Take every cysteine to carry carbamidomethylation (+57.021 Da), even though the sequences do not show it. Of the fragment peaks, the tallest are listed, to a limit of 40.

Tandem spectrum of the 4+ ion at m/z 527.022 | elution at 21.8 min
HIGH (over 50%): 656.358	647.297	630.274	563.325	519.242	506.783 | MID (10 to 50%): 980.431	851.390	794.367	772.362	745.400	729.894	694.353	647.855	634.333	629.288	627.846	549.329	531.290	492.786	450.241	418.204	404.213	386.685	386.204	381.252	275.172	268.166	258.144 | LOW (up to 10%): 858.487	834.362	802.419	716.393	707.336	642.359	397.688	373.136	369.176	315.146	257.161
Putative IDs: {"FRDTPKPGILEGFQDEQK": "very high"}
Molecular formula: C94H145N25O30 | Monoisotopic mass: 2104.0589 Da | Explained intensity: 73%
Fragment assignments: 257.161 (y(2)-H2O), 258.144 (y(2)-NH3), 268.166 (internal PGI), 275.172 (y(2)), 315.146 (y(5)-H2O 2+), 373.136 (internal QDE), 381.252 (internal PGIL), 386.204 (y(3)-H2O), 397.688 (y(6) 2+), 404.213 (y(3)), 450.241 (b(8) 2+), 506.783 (b(9) 2+), 519.242 (y(4)), 563.325 (b(10) 2+), 627.846 (b(11) 2+), 629.288 (y(5)-H2O), 630.274 (y(5)-NH3), 647.297 (y(5)), 656.358 (b(12) 2+), 729.894 (b(13) 2+), 745.400 (b(6)), 794.367 (y(6)), 834.362 (y(7)-NH3), 851.390 (y(7)), 980.431 (y(8))

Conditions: Sample organism: Myxococcus xanthus DK 1622. The digest was prepared with trypsin. The mass spectrometer used was Orbitrap Exploris 480, with HCD as the fragmentation method.